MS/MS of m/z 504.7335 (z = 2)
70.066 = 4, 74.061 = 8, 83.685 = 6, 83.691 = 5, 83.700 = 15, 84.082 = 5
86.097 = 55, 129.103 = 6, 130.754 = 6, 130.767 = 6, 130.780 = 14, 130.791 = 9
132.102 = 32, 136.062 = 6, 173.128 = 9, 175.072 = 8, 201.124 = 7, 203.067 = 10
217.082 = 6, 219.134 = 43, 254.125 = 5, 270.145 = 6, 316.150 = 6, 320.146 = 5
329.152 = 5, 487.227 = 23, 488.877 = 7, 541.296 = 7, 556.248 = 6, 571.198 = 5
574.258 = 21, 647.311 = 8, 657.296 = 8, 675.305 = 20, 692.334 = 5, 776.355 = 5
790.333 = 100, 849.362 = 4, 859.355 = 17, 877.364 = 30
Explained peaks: y1 +L = 132.102; y2 +S = 219.134; b4 = 487.227; b5 +S = 574.258; b6 +T = 675.305; b7 +D = 790.333; b8 +S = 877.364; y2-18 = 201.124; y3-18 = 316.150; b2-17 = 254.125; b5-18 = 556.248; b6-18 = 657.296; b6-18(2+) = 329.152; b8-18 = 859.355; a6 = 647.311; internal DS-28 = 175.072; internal DS = 203.067; internal SE = 217.082; imm(T) = 74.061; imm(L/I) = 86.097
Top hit: NRSESTDSL (secure)
Modifications: none
Molecular formula: C38H65N13O19
Monoisotopic mass: 1007.4520 Da
Share of listed intensity explained: 76%
Bond coverage: 5 of 8
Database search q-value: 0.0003
From protein: Germinal-center associated nuclear protein (MCM3AP, O60318)
Protein positions: 418-426
Organism: Homo sapiens
Observed mass: 1007.452 Da
Stretches of unproven order: N1-E4

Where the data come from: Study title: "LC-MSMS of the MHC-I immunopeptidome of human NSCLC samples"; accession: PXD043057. Sample from Homo sapiens. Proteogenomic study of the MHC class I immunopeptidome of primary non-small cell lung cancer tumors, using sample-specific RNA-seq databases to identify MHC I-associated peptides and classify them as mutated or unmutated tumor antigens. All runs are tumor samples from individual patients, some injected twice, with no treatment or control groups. Sample conditions: material: lung tumor tissue; clinical group: non-small cell lung carcinoma; extract: MHC class I immunoprecipitation (W6/32), eluted peptides. No enzymatic digestion preceded the measurement of these peptides. Spectrometer: orbitrap.